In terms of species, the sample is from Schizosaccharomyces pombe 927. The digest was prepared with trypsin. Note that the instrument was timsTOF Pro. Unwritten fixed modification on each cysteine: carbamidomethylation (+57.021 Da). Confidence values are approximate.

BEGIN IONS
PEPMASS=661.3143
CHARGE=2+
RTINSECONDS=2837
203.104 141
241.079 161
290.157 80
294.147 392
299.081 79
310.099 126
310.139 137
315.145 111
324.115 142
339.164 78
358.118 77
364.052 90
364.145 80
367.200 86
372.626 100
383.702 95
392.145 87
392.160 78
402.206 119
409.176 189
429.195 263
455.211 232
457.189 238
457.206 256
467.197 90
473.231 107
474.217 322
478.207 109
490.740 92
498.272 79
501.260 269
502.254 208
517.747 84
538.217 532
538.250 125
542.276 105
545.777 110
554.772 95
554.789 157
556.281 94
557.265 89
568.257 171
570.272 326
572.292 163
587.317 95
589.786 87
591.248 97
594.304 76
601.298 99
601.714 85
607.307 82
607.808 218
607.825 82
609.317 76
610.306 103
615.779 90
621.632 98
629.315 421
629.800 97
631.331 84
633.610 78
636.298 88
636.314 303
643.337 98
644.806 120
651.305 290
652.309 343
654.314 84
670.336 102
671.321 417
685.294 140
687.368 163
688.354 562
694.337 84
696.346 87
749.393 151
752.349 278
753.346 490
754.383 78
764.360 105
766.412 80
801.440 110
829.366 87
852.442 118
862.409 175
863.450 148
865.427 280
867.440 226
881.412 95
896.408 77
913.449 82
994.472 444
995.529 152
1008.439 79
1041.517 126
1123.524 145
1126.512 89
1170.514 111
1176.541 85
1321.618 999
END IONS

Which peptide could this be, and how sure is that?
1) PTEEITIEDM[Oxidation]K: very strong, 99%

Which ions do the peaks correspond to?
294.147 = y2, 310.139 = b3-H2O, 392.145 = y3-NH3, 409.176 = y3, 429.195 = a4, 457.189 = b4, 474.217 = y4-CH4SO, 538.217 = y4, 570.272 = b5, 629.315 = prec-CH4SO^2+, 651.305 = y5, 652.309 = prec-H2O^2+, 671.321 = b6, 752.349 = y6, 766.412 = b7-H2O, 865.427 = y7, 913.449 = b8, 994.472 = y8, 1123.524 = y9, 1321.618 = prec

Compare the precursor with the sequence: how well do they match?
+1.6 ppm, based on a calculated m/z of 661.3132.